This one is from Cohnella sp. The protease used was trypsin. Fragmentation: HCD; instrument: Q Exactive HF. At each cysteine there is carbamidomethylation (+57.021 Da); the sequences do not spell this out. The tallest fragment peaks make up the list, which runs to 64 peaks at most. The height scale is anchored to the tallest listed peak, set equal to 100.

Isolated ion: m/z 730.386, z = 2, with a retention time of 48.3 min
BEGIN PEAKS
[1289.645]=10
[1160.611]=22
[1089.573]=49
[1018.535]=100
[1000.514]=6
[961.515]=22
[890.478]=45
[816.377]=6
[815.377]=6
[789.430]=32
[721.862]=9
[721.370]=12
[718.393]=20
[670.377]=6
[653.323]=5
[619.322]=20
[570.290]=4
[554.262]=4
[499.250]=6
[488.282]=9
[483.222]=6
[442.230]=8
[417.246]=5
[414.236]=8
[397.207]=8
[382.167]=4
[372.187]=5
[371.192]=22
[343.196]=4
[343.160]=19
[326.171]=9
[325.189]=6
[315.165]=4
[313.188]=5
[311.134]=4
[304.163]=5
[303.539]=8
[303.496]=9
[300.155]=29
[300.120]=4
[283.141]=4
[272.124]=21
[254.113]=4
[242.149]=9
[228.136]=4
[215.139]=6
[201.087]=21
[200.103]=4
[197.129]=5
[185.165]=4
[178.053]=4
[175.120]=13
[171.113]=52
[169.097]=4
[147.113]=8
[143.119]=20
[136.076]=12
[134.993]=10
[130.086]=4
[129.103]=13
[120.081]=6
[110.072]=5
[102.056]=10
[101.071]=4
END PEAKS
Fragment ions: y1+ (175.120), y2+ (304.163), y3+ (417.246), y4+ (488.282), y5+ (619.322), y6+ (718.393), y7+ (789.430), y8+ (890.478), y9+ (961.515), y10+ (1018.535), y11+ (1089.573), y12+ (1160.611), y13+ (1289.645), b2+ (171.113), b3+ (300.155), b4+ (371.192), b5+ (442.230), b6+ (499.250), b7+ (570.290), b8-H2O+ (653.323), a2+ (143.119), a4+ (343.196), a5+ (414.236), int(AAG) (200.103), int(AE) (201.087), int(AEA-H2O) (254.113), int(AEA) (272.124), int(AEAA) (343.160), E immonium (102.056)
Sequence: VAEAAGATAVMALER
ID confidence: 0.99
Mods: none
Elemental formula: C61H106N18O21S
Calculated mass: 1458.7501 Da
Share of listed intensity explained: 72%
Bonds covered: 13 of 14
Source protein: Pyridoxal 5'-phosphate synthase subunit PdxS (pdxS, A0ABT6TR61)
Residues: 32-46